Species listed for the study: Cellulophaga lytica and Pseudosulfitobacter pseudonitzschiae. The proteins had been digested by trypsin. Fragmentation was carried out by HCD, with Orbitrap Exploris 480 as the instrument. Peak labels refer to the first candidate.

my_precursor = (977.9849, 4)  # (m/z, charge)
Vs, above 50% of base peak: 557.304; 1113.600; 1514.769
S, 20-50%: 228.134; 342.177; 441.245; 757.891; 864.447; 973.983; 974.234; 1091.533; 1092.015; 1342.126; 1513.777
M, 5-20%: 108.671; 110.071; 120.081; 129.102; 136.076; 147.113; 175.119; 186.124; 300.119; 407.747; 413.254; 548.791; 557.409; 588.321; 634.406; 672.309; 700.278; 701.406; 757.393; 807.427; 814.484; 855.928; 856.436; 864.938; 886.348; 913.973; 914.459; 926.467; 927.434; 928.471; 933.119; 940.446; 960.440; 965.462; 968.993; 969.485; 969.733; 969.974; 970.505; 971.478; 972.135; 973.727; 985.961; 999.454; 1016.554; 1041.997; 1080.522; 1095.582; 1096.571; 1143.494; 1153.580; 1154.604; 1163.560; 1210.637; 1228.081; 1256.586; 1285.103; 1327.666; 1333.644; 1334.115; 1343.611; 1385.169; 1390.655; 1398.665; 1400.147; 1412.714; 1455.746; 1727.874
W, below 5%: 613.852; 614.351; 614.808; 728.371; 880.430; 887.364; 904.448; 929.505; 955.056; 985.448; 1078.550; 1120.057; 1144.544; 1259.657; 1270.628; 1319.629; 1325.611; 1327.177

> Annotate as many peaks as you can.
175.119 -> y1, 588.321 -> y5, 701.406 -> y6, 814.484 -> y7, 407.747 -> y7 2+, 929.505 -> y8, 1016.554 -> y9, 1113.600 -> y10, 557.304 -> y10 2+, 613.852 -> y11 2+, 1455.746 -> y13, 728.371 -> y13 2+, 1727.874 -> y16, 864.447 -> y16 2+, 913.973 -> y17 2+, 970.505 -> y18 2+, 1153.580 -> y21 2+, 1327.177 -> y24 2+, 700.278 -> b6, 886.348 -> b7, 999.454 -> b8, 1143.494 -> b10, 1256.586 -> b11, 1343.611 -> b12, 672.309 -> b12 2+, 985.448 -> b17 2+, 1041.997 -> b18 2+, 1091.533 -> b19 2+, 1120.057 -> b20 2+, 1163.560 -> b21 2+, 1285.103 -> b23 2+, 1342.126 -> b24 2+, 1398.665 -> b25 2+, 1095.582 -> y10-H2O, 1096.571 -> y10-NH3, 548.791 -> y10-NH3 2+, 855.928 -> y16-NH3 2+, 1325.611 -> b12-H2O, 973.727 -> prec-NH3 4+, 186.124 -> KG internal, 300.119 -> PSD internal, 110.071 -> immonium H, 120.081 -> immonium F, 136.076 -> immonium Y, 614.351 -> y11 2+ isotope, 856.436 -> y16-NH3 2+ isotope, 973.983 -> prec-NH3 4+ isotope, 974.234 -> prec-NH3 4+ 2nd isotope

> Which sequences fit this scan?
YNNHGNWISGISFIDNHLVGSQDNLPSDILNNKGR
Assignment confidence: 99%
Probable co-eluting peptide: VQNVPFDEIYDKFAIR (2+, m/z 977.51): 228.134 -> b2, 342.177 -> b3, 441.245 -> b4, 634.406 -> y5, 1513.777 -> y12